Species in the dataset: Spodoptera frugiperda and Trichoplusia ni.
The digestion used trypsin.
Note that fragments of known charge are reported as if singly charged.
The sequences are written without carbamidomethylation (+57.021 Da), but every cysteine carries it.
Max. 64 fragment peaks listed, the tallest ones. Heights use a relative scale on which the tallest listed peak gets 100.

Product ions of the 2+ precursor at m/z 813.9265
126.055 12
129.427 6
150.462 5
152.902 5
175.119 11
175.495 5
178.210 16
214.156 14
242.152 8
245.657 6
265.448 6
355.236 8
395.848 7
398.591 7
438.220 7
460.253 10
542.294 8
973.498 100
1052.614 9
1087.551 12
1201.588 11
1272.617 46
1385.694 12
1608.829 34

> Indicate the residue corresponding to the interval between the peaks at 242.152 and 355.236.
gap=113.084; residue=leucine or isoleucine (L/I); residue mass=113.084

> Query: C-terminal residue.
Residue: arginine (R).

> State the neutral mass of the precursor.
The neutral mass is 1625.838 Da, from (m/z − 1.00728) × 2.

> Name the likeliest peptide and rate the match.
QLLANNPSLTDVADR
Reliability: very high
Other possibilities: none

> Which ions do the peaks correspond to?
175.119 is y1, 214.156 is a2, 242.152 is b2, 355.236 is b3, 460.253 is y4, 973.498 is y9, 1087.551 is y10, 1201.588 is y11, 1272.617 is y12, 1385.694 is y13